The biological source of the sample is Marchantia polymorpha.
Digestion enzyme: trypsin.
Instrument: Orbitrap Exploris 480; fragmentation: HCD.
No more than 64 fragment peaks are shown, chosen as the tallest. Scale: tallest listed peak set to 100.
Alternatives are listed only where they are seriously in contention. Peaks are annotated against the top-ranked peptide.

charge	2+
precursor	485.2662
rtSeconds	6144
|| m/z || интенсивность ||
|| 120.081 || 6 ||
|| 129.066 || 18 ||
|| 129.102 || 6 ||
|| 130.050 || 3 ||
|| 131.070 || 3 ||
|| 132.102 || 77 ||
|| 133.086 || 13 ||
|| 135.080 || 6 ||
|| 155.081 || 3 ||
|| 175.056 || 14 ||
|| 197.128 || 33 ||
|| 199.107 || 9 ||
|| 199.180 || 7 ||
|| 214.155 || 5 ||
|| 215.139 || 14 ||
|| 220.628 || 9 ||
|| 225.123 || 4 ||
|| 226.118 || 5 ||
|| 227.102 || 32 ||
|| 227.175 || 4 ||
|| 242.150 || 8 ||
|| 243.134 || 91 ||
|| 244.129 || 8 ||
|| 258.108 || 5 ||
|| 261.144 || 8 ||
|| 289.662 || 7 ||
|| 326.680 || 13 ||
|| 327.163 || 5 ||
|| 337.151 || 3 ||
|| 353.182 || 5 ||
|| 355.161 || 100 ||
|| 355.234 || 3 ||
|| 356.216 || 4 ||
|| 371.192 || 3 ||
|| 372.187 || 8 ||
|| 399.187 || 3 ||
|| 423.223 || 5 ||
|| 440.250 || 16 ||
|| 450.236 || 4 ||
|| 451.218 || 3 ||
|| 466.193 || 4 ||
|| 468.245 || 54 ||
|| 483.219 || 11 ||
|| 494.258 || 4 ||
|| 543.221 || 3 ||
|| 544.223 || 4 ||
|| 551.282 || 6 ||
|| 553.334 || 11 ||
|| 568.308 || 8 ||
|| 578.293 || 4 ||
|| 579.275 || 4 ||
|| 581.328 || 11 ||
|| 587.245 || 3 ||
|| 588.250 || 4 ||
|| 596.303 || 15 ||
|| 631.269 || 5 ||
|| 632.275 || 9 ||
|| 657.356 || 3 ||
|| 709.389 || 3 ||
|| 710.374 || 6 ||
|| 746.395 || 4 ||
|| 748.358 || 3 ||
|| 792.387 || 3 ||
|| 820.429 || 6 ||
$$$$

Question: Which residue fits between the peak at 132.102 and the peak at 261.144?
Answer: Observed difference: 129.042. Matching residue: glutamate (E). Residue mass: 129.043.

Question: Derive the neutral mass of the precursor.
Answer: 968.518 Da, from (m/z − 1.00728) × 2.

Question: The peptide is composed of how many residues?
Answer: The peptide is 9 residues long.

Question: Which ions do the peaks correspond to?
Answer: 132.102 (y1 +L); 261.144 (y2 +E); 129.066 (b2 +GA); 226.118 (b3 +P); 355.161 (b4 +E); 483.219 (b5 +Q); 596.303 (b6 +I); 709.389 (b7 +L); 243.134 (y2-H2O); 356.216 (y3-H2O); 337.151 (b4-H2O); 466.193 (b5-NH3); 578.293 (b6-H2O); 579.275 (b6-NH3); 568.308 (a6); 199.107 (internal PE-CO); 199.180 (internal IL-CO); 214.155 (internal QI-CO); 227.102 (internal PE); 227.175 (internal IL); 242.150 (internal QI); 258.108 (internal EQ); 353.182 (internal EQI-H2O); 355.234 (internal QIL); 371.192 (internal EQI); 468.245 (internal PEQI); 581.328 (internal PEQIL); 710.374 (internal PEQILE)

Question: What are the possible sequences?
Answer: GAPEQILEL [99%]

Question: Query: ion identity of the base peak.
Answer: The ion at m/z 355.161 is b4, corresponding to the first 4 residues (GAPE), charge 1+.